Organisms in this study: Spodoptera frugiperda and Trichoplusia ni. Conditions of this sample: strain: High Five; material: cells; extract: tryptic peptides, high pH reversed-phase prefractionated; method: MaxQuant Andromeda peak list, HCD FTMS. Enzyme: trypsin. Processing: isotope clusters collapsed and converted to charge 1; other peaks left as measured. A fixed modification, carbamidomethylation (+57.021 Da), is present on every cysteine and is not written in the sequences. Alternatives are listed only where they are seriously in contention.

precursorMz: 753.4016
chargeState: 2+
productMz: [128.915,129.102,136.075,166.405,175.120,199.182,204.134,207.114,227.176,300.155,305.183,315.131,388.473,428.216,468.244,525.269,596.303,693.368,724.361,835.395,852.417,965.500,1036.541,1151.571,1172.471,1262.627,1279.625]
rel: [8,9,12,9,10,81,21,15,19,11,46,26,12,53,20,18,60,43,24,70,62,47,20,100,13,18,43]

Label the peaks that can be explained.
ion	m/z
y(2) +GK	204.134
y(3) +T	305.183
y(4) +Y	468.244
y(5) +G	525.269
y(6) +A	596.303
y(7) +Q	724.361
y(8) +Q	852.417
y(9) +I	965.500
y(10) +A	1036.541
y(11) +D	1151.571
y(12) +Q	1279.625
b(2) +LI	227.176
y(1)-H2O	129.102
y(8)-NH3	835.395
a(2)	199.182
DAI internal	300.155
QDA internal	315.131
IQDA internal	428.216
immonium Y	136.075

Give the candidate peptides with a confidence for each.
#1 LIQDAIQQAGYTGK (99%)

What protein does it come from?
Enolase (LOC118269470, A0A9R0D522, Spodoptera frugiperda), residues 239 to 252; number of other genes with the same peptide: 4.

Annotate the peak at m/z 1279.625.
m/z 1279.625 is due to y(12), that is, the last 12 residues (QDAIQQAGYTGK), charge 1+.

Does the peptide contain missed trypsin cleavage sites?
There are none.

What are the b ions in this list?
b2.